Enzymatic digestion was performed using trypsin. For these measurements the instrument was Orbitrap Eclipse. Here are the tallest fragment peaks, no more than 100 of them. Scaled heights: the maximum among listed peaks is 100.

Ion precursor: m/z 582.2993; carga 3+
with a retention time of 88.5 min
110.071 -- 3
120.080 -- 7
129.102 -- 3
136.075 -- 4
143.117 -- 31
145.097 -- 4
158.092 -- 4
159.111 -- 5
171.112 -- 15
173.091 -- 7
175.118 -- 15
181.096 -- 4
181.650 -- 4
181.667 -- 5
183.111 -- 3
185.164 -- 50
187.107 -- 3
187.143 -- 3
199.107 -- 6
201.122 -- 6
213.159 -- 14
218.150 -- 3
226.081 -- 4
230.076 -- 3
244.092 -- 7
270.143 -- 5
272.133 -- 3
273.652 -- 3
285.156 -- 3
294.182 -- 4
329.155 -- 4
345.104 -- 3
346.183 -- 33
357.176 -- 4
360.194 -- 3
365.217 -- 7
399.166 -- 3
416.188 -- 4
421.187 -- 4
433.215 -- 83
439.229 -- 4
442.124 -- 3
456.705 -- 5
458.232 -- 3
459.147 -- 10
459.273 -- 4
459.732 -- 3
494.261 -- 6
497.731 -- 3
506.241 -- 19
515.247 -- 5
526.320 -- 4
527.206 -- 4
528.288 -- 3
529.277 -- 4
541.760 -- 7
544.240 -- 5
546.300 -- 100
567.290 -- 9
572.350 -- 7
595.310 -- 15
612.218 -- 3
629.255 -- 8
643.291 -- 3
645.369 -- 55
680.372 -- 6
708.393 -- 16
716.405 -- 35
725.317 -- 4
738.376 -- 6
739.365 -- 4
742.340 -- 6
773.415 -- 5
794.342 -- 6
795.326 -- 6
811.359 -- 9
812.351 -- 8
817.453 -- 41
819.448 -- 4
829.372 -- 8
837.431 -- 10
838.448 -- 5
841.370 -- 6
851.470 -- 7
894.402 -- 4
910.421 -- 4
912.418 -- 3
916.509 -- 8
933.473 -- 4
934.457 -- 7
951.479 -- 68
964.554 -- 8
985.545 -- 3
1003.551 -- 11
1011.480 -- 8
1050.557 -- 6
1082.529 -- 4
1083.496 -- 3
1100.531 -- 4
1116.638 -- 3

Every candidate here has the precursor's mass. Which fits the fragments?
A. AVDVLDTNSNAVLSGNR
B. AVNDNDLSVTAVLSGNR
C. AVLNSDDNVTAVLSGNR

AVNDNDLSVTAVLSGNR, candidate B.

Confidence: 99%
Fragment ions: 143.117 [a2] | 145.097 [int TA-CO] | 158.092 [y1-NH3] | 159.111 [int SV-CO] | 171.112 [b2] | 173.091 [int TA] | 175.118 [y1] | 183.111 [int LS-H2O] | 185.164 [int VL-CO] | 187.107 [int SV] | 201.122 [int LS] | 213.159 [int VL] | 230.076 [int ND] | 272.133 [y2-NH3] | 273.652 [y5^2+] | 285.156 [b3] | 329.155 [y3-NH3] | 345.104 [int DND] | 346.183 [y3] | 416.188 [y4-NH3] | 433.215 [y4] | 459.147 [int NDND] | 528.288 [y5-H2O] | 529.277 [y5-NH3] | 546.300 [y5] | 612.218 [b6-NH3] | 629.255 [b6] | 645.369 [y6] | 716.405 [y7] | 725.317 [b7-NH3] | 742.340 [b7] | 811.359 [b8-H2O] | 812.351 [b8-NH3] | 817.453 [y8] | 829.372 [b8] | 837.431 [y16^2+] | 910.421 [b9-H2O] | 916.509 [y9] | 985.545 [y10-H2O] | 1003.551 [y10] | 1011.480 [b10-H2O] | 1082.529 [b11-H2O] | 1083.496 [b11-NH3] | 1100.531 [b11] | 1116.638 [y11]